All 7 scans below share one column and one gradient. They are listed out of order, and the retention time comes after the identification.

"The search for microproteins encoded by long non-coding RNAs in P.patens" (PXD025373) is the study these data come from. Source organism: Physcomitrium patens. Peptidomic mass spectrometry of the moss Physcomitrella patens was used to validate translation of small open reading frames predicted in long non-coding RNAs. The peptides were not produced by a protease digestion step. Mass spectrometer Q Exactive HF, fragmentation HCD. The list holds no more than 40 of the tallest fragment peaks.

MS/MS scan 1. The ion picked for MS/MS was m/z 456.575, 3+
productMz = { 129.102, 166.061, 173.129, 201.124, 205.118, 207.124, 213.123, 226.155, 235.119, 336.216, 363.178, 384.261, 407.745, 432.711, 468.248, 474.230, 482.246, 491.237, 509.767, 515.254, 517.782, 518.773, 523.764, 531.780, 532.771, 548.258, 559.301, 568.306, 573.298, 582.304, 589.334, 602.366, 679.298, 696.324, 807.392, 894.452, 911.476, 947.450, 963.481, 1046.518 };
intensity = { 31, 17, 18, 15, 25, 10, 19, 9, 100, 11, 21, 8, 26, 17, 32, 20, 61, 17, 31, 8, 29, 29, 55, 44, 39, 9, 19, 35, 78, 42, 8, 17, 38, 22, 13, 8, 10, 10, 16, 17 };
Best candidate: PHQGAGMKGVVTVS (prob. 99%)
Explained peaks:
235.119 → b2
573.298 → b12-18^2+
482.246 → b10^2+
531.780 → b11^2+
582.304 → b12^2+
679.298 → b7
205.118 → y2
363.178 → b3
173.129 → internal-VT-28
491.237 → b5
432.711 → b9^2+
963.481 → b10
201.124 → internal-VT
807.392 → b8
207.124 → a2
548.258 → b6
384.261 → internal-KGVV
Recorded at 19.5 min

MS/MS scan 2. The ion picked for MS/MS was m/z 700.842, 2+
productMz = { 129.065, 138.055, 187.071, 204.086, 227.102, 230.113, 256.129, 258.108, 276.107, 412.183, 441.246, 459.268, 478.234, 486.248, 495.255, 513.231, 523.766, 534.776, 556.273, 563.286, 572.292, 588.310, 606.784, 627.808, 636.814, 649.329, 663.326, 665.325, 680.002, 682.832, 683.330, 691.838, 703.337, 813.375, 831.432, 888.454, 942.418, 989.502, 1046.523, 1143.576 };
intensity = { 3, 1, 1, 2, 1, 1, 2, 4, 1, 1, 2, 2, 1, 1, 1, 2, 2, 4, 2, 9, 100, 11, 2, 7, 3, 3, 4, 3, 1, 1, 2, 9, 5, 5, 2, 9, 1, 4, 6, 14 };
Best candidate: AGEPGTGKDERNLG (prob. 99%)
Explained peaks:
572.292 → y11^2+
1143.576 → y11
588.310 → y5
691.838 → prec-18^2+
888.454 → y8
563.286 → y11-18^2+
627.808 → y12-18^2+
1046.523 → y10
703.337 → y6
813.375 → b9
989.502 → y9
663.326 → b13^2+
258.108 → b3
636.814 → y12^2+
665.325 → y13^2+
129.065 → b2
513.231 → b6
831.432 → y7
556.273 → internal-PGTGKD
459.268 → y4
523.766 → y10^2+
441.246 → internal-PGTGK
606.784 → b12^2+
256.129 → internal-PGT
187.071 → internal-GE
495.255 → y9^2+
227.102 → internal-EP
412.183 → b5
942.418 → b10
486.248 → y9-18^2+
230.113 → a3
Recorded at 11.9 min

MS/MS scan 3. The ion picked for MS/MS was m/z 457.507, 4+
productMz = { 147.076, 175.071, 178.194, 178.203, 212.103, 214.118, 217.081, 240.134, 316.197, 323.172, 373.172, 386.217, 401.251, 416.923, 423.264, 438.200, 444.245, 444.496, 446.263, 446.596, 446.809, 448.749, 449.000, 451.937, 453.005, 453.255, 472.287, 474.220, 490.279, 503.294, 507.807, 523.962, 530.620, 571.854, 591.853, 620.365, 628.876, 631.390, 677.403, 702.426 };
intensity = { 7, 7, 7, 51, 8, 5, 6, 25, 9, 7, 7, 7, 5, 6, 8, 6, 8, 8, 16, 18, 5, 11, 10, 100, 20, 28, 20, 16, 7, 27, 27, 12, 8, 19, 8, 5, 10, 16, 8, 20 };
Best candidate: EKTDPNKAAAVAKLRQS (prob. 99%)
Explained peaks:
451.937 → y13^3+
453.255 → prec-17^4+
507.807 → y10^2+
503.294 → y4
240.134 → b2-18
702.426 → y6
472.287 → y9^2+
453.005 → prec-18^4+
571.854 → y11^2+
631.390 → y5
474.220 → b4
523.962 → y15^3+
628.876 → y12^2+
316.197 → y5^2+
212.103 → internal-PN
677.403 → y13^2+
490.279 → y14^3+
217.081 → y2-17
620.365 → y12-17^2+
214.118 → internal-AAA
401.251 → y7^2+
Recorded at 13.9 min

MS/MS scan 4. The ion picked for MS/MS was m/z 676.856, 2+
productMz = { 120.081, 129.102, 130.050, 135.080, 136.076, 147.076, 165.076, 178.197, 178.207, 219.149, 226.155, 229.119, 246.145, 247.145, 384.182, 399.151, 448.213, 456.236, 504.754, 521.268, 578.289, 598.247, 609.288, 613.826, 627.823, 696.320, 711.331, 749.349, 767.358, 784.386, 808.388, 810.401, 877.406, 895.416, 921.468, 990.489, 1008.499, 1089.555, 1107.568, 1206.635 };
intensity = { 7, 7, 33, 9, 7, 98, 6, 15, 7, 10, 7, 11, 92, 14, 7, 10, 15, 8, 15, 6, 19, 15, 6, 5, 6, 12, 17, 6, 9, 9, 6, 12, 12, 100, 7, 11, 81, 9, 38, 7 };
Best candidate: SPLPDADAQIVVQ (prob. 99%)
Explained peaks:
895.416 → b9
147.076 → y1
246.145 → y2
1008.499 → b10
1107.568 → b11
130.050 → y1-17
598.247 → internal-PDADAQ
696.320 → b7
877.406 → b9-18
229.119 → y2-17
990.489 → b10-18
399.151 → internal-PDAD
767.358 → b8
1089.555 → b11-18
1206.635 → b12
749.349 → b8-18
609.288 → internal-PLPDAD
Recorded at 50.2 min

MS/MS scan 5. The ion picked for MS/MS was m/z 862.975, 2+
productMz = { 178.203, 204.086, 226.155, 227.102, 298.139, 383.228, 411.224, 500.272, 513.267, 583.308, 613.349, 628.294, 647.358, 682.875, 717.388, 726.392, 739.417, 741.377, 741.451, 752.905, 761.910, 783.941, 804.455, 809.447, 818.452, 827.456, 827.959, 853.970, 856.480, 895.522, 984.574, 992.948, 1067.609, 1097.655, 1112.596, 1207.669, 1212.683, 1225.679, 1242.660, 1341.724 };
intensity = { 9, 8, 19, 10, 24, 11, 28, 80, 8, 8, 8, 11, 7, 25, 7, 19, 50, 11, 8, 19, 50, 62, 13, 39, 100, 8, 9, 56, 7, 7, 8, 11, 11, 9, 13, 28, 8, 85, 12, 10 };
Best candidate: ASPKEDIKDKIPEAIA (prob. 99%)
Explained peaks:
818.452 → b15^2+
1225.679 → b11
500.272 → y5
783.941 → y14^2+
853.970 → prec-18^2+
761.910 → b14^2+
809.447 → b15-18^2+
1207.669 → b11-18
411.224 → internal-IPEA
298.139 → internal-PEA
726.392 → b13^2+
226.155 → internal-PK
752.905 → b14-18^2+
1112.596 → b10
628.294 → b6
741.377 → b7
227.102 → internal-PE
1341.724 → y12
827.959 → y15^2+ 13C
1097.655 → y10
583.308 → internal-PKEDI
827.456 → y15^2+
984.574 → y9
513.267 → b5
1212.683 → y11
741.451 → y7
856.480 → y8
717.388 → b13-18^2+
Recorded at 34.6 min

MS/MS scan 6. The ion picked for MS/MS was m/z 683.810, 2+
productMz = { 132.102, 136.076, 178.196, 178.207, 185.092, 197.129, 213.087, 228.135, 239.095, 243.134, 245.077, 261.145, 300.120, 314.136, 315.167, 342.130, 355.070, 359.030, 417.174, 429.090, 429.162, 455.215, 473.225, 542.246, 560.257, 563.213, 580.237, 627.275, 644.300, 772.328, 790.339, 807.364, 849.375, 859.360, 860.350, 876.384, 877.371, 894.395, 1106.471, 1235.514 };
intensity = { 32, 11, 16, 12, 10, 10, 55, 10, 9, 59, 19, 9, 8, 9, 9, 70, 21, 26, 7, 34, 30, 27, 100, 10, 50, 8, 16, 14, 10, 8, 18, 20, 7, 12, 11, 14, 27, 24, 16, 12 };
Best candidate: AGVSTNNYSPDEL (prob. 99%)
Explained peaks:
473.225 → y4
342.130 → internal-PDE
243.134 → y2-18
213.087 → internal-PD
560.257 → y5
132.102 → y1
429.162 → internal-SPDE
455.215 → y4-18
877.371 → b9-17
894.395 → b9
807.364 → b8
245.077 → internal-DE
790.339 → b8-17
1106.471 → b11
627.275 → b7-17
876.384 → b9-18
1235.514 → b12
136.076 → imm(Y)
644.300 → b7
185.092 → internal-SP
542.246 → y5-18
228.135 → b3
315.167 → b4
261.145 → y2
300.120 → internal-SPD
417.174 → internal-STNN
Recorded at 42.3 min

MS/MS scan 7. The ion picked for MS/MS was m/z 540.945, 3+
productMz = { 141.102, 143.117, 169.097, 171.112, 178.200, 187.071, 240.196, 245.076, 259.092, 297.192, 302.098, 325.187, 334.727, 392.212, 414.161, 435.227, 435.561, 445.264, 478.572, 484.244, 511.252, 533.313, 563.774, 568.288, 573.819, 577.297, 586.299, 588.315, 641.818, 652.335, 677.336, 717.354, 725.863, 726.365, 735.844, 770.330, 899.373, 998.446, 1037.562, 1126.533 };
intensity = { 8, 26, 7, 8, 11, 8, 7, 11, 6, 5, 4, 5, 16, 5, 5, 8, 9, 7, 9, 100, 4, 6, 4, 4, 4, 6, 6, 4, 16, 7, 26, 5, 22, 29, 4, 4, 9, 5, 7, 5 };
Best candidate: AVPAGVKVEEINHEE (prob. 99%)
Explained peaks:
484.244 → y13^3+
726.365 → y13^2+ 13C
677.336 → y12^2+
143.117 → a2
725.863 → y13^2+
641.818 → y11^2+
899.373 → y7
171.112 → b2
259.092 → y2-18
414.161 → y3
717.354 → y13-17^2+
325.187 → internal-VPAG
998.446 → y8
1126.533 → y9
770.330 → y6
563.774 → y9^2+
Recorded at 26.9 min